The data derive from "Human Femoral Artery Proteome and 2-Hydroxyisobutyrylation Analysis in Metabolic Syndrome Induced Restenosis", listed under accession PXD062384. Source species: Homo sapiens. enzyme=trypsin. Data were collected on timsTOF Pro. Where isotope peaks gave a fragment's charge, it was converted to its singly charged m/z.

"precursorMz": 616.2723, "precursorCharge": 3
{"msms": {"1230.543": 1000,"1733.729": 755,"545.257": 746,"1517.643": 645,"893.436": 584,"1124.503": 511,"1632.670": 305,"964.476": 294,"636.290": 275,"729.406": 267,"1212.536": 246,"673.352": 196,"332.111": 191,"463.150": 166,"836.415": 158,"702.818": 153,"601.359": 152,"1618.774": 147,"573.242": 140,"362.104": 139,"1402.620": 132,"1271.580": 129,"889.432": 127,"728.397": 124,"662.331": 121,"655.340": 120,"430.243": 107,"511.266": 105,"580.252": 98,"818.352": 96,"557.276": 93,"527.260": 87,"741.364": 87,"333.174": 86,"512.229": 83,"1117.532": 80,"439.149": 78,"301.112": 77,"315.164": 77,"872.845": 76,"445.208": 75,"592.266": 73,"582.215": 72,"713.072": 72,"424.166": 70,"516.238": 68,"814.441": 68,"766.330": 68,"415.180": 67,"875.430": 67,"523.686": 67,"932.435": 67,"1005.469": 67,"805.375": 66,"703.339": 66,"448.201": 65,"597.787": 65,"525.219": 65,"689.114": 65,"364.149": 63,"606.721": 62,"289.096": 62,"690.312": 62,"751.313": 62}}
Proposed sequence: ITDN[Deamidated]MFC[Carbamidomethyl]AGYKPDEGK
Certainty: strong, 90%
Modified residues: deamidation on N4 and carbamidomethylation on C7; Cleavages seen: 13 of 15; Source protein: Prothrombin (F2, P00734); Species: Homo sapiens; Observed mass: 1845.795 Da
Peak identities: 289.10 -> internal C[Carbamidomethyl]AG, 315.16 -> y3-H2O, 332.11 -> internal TDN[Deamidated], 333.17 -> y3, 362.10 -> internal DN[Deamidated]M, 439.15 -> internal MFC[Carbamidomethyl], 448.20 -> y4, 463.15 -> internal TDN[Deamidated]M, 545.26 -> y5, 636.29 -> y11^2, 655.34 -> y6-H2O, 673.35 -> y6, 836.42 -> y7, 875.43 -> y8-H2O, 893.44 -> y8, 964.48 -> y9, 1124.50 -> y10, 1271.58 -> y11, 1402.62 -> y12, 1517.64 -> y13, 1632.67 -> y14, 1733.73 -> y15